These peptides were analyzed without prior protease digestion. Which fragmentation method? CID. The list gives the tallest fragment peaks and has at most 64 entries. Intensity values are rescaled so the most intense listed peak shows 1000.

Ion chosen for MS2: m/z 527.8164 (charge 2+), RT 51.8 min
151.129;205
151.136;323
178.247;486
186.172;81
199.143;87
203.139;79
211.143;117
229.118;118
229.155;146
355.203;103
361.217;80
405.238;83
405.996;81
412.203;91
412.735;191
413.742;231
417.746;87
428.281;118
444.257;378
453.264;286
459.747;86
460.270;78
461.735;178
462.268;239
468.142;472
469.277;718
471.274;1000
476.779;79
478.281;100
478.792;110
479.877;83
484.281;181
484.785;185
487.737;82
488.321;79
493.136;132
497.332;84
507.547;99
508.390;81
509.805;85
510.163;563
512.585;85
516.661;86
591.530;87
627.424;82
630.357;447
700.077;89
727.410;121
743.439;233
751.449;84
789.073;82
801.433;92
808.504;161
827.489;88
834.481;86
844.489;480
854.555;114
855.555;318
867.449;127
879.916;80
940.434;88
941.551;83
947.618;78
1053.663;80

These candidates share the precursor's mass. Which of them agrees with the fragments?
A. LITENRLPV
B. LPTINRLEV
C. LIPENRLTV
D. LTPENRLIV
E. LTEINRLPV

(B)

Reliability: 0.99
Fragment ions:
211.143	b2
229.118	y2-H2O
413.742	y7-H2O(2+)
460.270	b8-H2O(2+)
462.268	y8-H2O(2+)
469.277	b8(2+)
471.274	y8(2+)
630.357	y5
743.439	y6
808.504	b7
844.489	y7